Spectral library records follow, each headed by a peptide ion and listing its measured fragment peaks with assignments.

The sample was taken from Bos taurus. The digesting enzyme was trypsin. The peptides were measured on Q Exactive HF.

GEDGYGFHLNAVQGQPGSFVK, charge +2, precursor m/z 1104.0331
152.643	7	?
158.388	7	?
172.398	8	?
230.797	7	?
242.113	9	int PGS
288.844	9	?
292.919	7	?
303.575	14	?
352.280	8	?
365.289	9	?
389.185	10	?
393.248	9	y3+
460.253	8	?
488.247	10	int PGSFV
634.354	100	y6+
819.431	21	y8+
843.430	10	y16++
863.323	22	b8+
941.926	12	?
947.496	21	y9+
953.474	17	y18++
976.410	17	b9+
1046.582	17	y10+
1090.457	13	b10+
1095.009	11	precursor-H2O++
1095.522	31	precursor-NH3++
1097.824	8	?
1117.588	13	y11+
1231.650	37	y12+
1232.638	15	?
1260.556	26	b12+
1344.718	21	y13+
1345.699	9	?
1388.608	17	b13+
1445.658	11	b14+
1481.795	13	y14+
1573.708	48	b15+
How sure: 99%

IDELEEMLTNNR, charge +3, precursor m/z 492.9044
102.055	9	immonium E
104.053	28	immonium M
110.072	9	?
120.081	40	?
126.597	3	?
129.102	9	?
129.185	3	?
130.049	3	?
136.076	23	?
147.113	6	?
158.093	4	y1-NH3+
159.092	5	?
175.119	12	y1+
187.108	10	?
197.128	6	?
201.123	10	a2+
215.104	14	?
215.139	7	?
217.082	5	?
223.108	100	?
229.119	10	b2+
231.466	3	?
233.098	3	?
233.166	18	?
234.145	13	?
241.084	5	?
243.134	12	?
245.077	12	?
251.103	85	?
252.632	3	y4++
261.161	3	?
272.136	4	y2-NH3+
279.171	8	?
289.161	5	y2+
293.113	5	?
303.576	5	?
352.151	4	?
358.161	13	b3+
372.177	7	int ELE
380.146	44	?
382.724	4	?
387.271	8	?
403.204	17	y3+
406.207	3	?
421.201	3	?
429.219	6	?
447.221	3	?
469.197	4	?
484.750	11	?
487.209	5	?
500.357	7	?
504.253	55	y4+
504.969	3	?
537.331	4	?
544.318	8	?
552.722	4	?
576.284	4	?
587.330	5	?
609.269	7	?
616.244	6	?
617.339	27	y5+
623.351	5	?
643.388	4	?
685.431	4	?
729.329	6	b6+
730.354	3	?
746.313	6	?
747.300	4	?
835.469	4	?
857.422	5	?
How sure: 99%

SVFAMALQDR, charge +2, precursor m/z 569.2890
80.941	5	?
84.045	11	immonium Q-NH3
84.081	15	?
86.097	100	immonium L/I
87.056	7	?
88.040	7	immonium D
101.071	10	immonium Q
102.055	13	?
104.053	8	immonium M
110.071	25	?
120.081	75	immonium F
120.167	6	?
129.102	23	?
130.086	6	?
136.076	36	?
139.086	5	?
147.113	16	?
158.446	6	?
159.113	51	a2+
174.086	8	?
175.119	28	y1+
183.112	16	?
185.165	9	?
187.108	33	b2+
191.117	13	int FA-CO
201.124	31	?
202.082	11	?
211.108	7	?
213.160	11	?
219.112	14	int FA
229.118	7	?
237.123	16	?
244.165	44	?
265.117	8	?
268.136	6	?
303.581	7	?
323.920	7	?
331.140	12	?
334.175	14	b3+
349.149	15	?
418.732	6	?
477.288	6	?
531.286	16	y4+
575.349	6	?
576.351	12	?
602.221	6	?
602.320	30	y5+
606.308	9	?
673.383	6	?
674.415	17	?
675.419	23	?
688.345	8	?
717.401	34	?
733.367	32	y6+
788.497	12	?
804.405	29	y7+
805.422	6	?
936.575	8	?
951.469	22	y8+
997.255	6	?
How sure: 99%

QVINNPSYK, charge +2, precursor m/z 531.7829
74.060	4	?
84.044	6	immonium Q-NH3
84.081	14	immonium K-NH3
86.097	74	immonium L/I
87.055	4	immonium N
101.071	5	a1+
109.116	3	?
110.072	6	?
112.087	4	?
115.229	3	?
129.102	23	y1-H2O+
130.085	9	y1-NH3+
131.118	4	?
136.075	11	immonium Y
147.112	19	y1+
157.108	4	?
175.118	8	?
182.128	25	?
183.113	24	?
187.143	6	?
200.139	30	a2+
210.123	14	b2-H2O+
211.106	5	b2-NH3+
212.955	7	?
212.976	7	?
226.153	12	?
228.133	15	b2+
244.138	7	?
244.165	100	?
274.185	8	?
282.967	3	?
288.200	5	?
310.174	7	y2+
393.210	4	?
397.207	6	y3+
401.193	5	?
418.214	5	y7++
487.238	9	?
494.258	27	y4+
504.266	57	?
515.232	15	?
522.777	43	precursor-H2O++
535.254	4	?
551.288	7	b5-H2O+
608.300	13	y5+
705.317	8	y6-NH3+
722.343	23	y6+
835.430	24	y7+
941.642	4	?
How sure: 99%